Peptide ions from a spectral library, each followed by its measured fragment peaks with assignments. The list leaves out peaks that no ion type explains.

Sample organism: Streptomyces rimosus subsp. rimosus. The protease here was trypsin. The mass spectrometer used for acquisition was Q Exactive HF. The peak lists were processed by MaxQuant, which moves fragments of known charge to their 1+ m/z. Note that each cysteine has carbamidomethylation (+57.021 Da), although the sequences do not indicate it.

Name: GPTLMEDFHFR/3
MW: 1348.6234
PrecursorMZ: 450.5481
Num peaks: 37
102.056 10 Imm-E
104.053 35 Imm-M
110.072 52 Imm-H
112.087 6 Imm-R-NH3
120.081 62 Imm-F
127.087 98 a2
155.082 50 b2
158.092 8 y1-NH3
171.113 9 PT-CO internal
175.119 59 y1
181.097 5 PT-H2O internal
187.144 79 TL-CO internal
197.129 19 TL-H2O internal
199.107 6 PT internal
215.139 23 TL internal
217.137 19 LM-CO internal
228.135 4 a3
230.128 19 y3²⁺
233.095 12 ME-CO internal
238.119 11 b3-H2O
245.131 4 LM internal
256.131 16 b3
261.090 8 ME internal
285.134 9 FH internal
322.187 43 y2
376.117 7 MED internal
442.218 6 y3-NH3
459.247 27 y3
606.315 70 y4
721.342 60 y5
744.331 10 b7
832.376 20 y6-H2O
833.362 4 y6-NH3
850.385 76 y6
964.406 4 y7-NH3
981.425 100 y7
1094.506 6 y8
Assignment confidence: near certain

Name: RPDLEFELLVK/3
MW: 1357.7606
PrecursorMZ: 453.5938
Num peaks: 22
102.056 41 Imm-E
112.087 4 Imm-R-NH3
120.081 100 Imm-F
129.103 11 y1-H2O
130.087 6 y1-NH3
147.113 13 y1
237.135 5 b2-NH3
246.182 9 y2
326.174 3 PDL internal
351.181 3 b3-H2O
359.268 6 y3
369.189 36 b3
390.205 6 LEF internal
472.352 5 y4
482.274 22 b4
503.287 2 FELL internal
583.318 4 a5
601.393 5 y5
611.316 19 b5
748.458 6 y6
758.380 3 b6
887.428 3 b7
Assignment confidence: near certain

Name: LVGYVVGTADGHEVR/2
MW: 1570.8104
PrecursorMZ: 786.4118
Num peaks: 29
110.071 6 Imm-H
136.076 26 Imm-Y
175.119 35 y1
185.165 28 a2
193.097 8 GY-CO internal
213.160 23 b2
221.092 14 GY internal
244.093 3 ADG internal
270.181 25 b3
274.187 8 y2
320.161 30 VGY internal
405.250 19 a4
419.232 14 VGYV internal
433.247 18 b4
471.225 4 y9²⁺
504.318 8 a5
532.315 6 b5
570.295 5 y11²⁺
597.311 40 y5
712.342 8 y6
783.375 12 y7
866.413 3 y8-H2O
884.422 17 y8
923.433 12 y9-H2O
941.445 100 y9
1040.515 93 y10
1139.582 43 y11
1302.639 4 y12
1359.670 30 y13
Assignment confidence: near certain

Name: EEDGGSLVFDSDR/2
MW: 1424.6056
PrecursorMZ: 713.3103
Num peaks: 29
102.056 19 a1
112.088 4 Imm-R-NH3
120.082 7 Imm-F
158.093 4 y1-NH3
173.056 4 DG internal
173.129 7 SL-CO internal
175.120 58 y1
185.165 7 LV-CO internal
201.124 11 SL internal
213.161 4 LV internal
230.078 5 DGG internal
231.098 31 a2
240.136 4 GSL-H2O internal
241.083 36 b2-H2O
258.146 20 GSL internal
259.094 10 b2
317.112 4 DGGS internal
356.111 15 b3-H2O
377.179 47 y3
413.131 12 b4-H2O
470.154 11 b5-H2O
492.206 22 y4
557.185 11 b6-H2O
639.275 100 y5
738.345 81 y6
851.423 50 y7
995.478 20 y9
1052.508 37 y10
1167.531 48 y11
Assignment confidence: near certain

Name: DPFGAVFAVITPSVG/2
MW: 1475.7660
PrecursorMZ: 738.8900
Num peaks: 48
120.081 35 Imm-F
143.118 3 AV-CO internal
157.098 22 y2-H2O
159.113 10 SV-CO internal
169.098 4 SV-H2O internal
171.113 8 AV internal
175.108 22 y2
185.093 68 a2
185.165 8 VI-CO internal
187.108 22 SV internal
187.144 4 IT-CO internal
197.129 7 IT-H2O internal
199.108 12 TP internal
213.088 9 b2
213.160 5 VI internal
215.140 11 IT internal
217.135 7 PF-CO internal
228.135 5 GAV internal
245.129 7 PF internal
262.140 16 y3
266.151 42 PSV-H2O internal
268.130 25 TPS-H2O internal
284.162 21 PSV internal
286.140 11 TPS internal
302.149 9 PFG internal
318.181 13 AVF internal
341.182 5 y4-H2O
359.193 100 y4
360.156 6 b3
373.189 31 PFGA internal
385.208 4 TPSV internal
417.177 10 b4
417.252 6 VFAV internal
460.240 23 y5
472.258 31 PFGAV internal
488.216 44 b5
559.290 12 a6
587.283 46 b6
619.326 14 PFGAVF internal
716.345 3 b7-H2O
734.352 34 b7
777.390 3 a8
805.389 93 b8
886.455 3 b9-H2O
904.458 92 b9
1017.544 22 b10
1100.573 4 b11-H2O
1118.596 7 b11
Assignment confidence: near certain

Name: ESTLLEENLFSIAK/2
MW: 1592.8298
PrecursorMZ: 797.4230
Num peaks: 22
120.081 100 Imm-F
129.103 32 y1-H2O
130.087 14 y1-NH3
147.113 29 y1
189.087 8 a2
199.072 19 b2-H2O
201.124 35 y2-NH3
218.151 26 y2
300.121 71 b3-H2O
318.131 24 b3
331.235 11 y3
413.203 33 b4-H2O
418.267 37 y4
486.219 8 LEEN internal
565.336 27 y5
678.421 9 y6
792.470 21 y7
921.509 37 y8
1032.542 14 y9-H2O
1050.552 87 y9
1163.636 79 y10
1276.714 15 y11
Assignment confidence: near certain